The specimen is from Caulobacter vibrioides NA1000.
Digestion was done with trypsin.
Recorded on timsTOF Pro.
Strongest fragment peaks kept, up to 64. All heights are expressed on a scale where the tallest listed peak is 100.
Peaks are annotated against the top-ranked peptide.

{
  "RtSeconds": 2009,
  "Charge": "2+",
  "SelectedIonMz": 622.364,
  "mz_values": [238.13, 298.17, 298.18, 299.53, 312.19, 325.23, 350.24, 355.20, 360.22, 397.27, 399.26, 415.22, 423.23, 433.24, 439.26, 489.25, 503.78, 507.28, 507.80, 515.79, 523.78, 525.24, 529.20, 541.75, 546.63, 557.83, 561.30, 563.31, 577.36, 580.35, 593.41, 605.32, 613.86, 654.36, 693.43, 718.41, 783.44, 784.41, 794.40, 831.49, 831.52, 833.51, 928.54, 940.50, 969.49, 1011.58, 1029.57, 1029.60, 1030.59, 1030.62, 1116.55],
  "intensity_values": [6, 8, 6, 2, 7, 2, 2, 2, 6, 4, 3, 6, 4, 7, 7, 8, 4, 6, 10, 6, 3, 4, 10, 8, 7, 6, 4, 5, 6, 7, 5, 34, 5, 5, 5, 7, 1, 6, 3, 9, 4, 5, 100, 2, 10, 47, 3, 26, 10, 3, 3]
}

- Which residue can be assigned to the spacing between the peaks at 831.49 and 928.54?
  The spacing comes out at 97.05. That corresponds to proline (P), residue mass 97.05.

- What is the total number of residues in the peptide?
  Length: 13 residues.

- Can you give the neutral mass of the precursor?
  A neutral mass of 1242.713 Da follows from (m/z − 1.00728) × 2.

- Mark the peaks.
  433.24  y5+
605.32  y7+
718.41  y8+
831.49  y9+
928.54  y10+
1029.60  y11+
1011.58  y11-H2O+
298.18  b3-H2O+
613.86  parent-NH3++
399.26  int LLAT

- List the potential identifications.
  LTTPLLATASGAK, 0.99

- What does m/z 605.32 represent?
  That's y7+ at m/z 605.32, in other words the last 7 residues (ATASGAK), charge 1+.

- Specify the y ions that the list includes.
  y5, y7, y8, y9, y10 and y11.

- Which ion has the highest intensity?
  Peak m/z 928.54 -> y10+: the last 10 residues (PLLATASGAK), charge 1+.

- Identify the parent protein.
  Tyrosine--tRNA ligase (tyrS, B8GWL9), residues 227 to 239.